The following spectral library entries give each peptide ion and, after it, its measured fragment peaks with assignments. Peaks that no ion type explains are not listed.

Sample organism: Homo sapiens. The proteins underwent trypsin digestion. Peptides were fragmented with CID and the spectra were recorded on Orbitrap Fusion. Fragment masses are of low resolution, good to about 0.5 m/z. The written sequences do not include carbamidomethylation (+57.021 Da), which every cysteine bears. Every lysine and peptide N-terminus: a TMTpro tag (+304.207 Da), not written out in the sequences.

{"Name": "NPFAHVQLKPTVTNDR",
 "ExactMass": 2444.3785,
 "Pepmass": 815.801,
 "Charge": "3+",
 "ions": {"419.32": [39, "b1"],"436.30": [34, "b5++"],"505.16": [12, "y4"],"606.29": [11, "b8++"],"663.39": [19, "b3"],"734.49": [53, "b4"],"738.70": [33, "y10++"],"784.48": [16, "y7-H2O"],"785.44": [20, "y7-NH3"],"787.75": [61, "y11++"],"802.39": [94, "y7"],"803.35": [26, "y7 isotope"],"810.01": [19, "p-H2O+++"],"822.47": [18, "b9++"],"856.80": [39, "y12++"],"965.67": [10, "y14++"],"970.42": [9, "b6"],"971.46": [26, "b12++"],"1014.23": [87, "y15++"],"1136.03": [100, "b15++"],"1234.77": [17, "y8"],"1476.00": [20, "y10"]}}
Estimated confidence: confident, 99%